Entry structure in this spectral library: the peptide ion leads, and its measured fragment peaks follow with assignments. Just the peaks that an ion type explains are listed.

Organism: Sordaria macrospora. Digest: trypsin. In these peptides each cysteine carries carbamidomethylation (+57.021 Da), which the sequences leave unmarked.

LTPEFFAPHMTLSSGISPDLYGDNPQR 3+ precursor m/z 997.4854
213.09[10] = internal-PD / 215.14[7] = b2 / 227.10[17] = internal-PE / 235.12[3] = internal-PH / 300.12[7] = internal-SPD / 326.17[6] = internal-PDL / 345.18[3] = internal-LSSG / 374.17[9] = internal-PEF
383.20[2] = y3-NH3 / 400.23[10] = y3 / 514.27[30] = y4 / 521.24[4] = internal-PEFF / 592.28[5] = internal-PEFFA / 629.30[5] = y5 / 686.32[34] = y6 / 849.38[36] = y7
962.47[26] = y8 / 1059.47[2] = y9-H2O / 1077.50[12] = y9 / 1171.56[8] = b10 / 1174.55[100] = y10 / 1261.58[61] = y11 / 1374.64[2] = y12 / 1375.64[3] = y12 iso1
1431.69[9] = y13 / 1518.71[5] = y14 / 1605.75[10] = y15 / 1616.76[2] = b15 / 1729.84[4] = b16 / 1950.89[2] = y18 / 2185.01[2] = y20 / 2776.26[18] = y25
Reliability: secure, 99%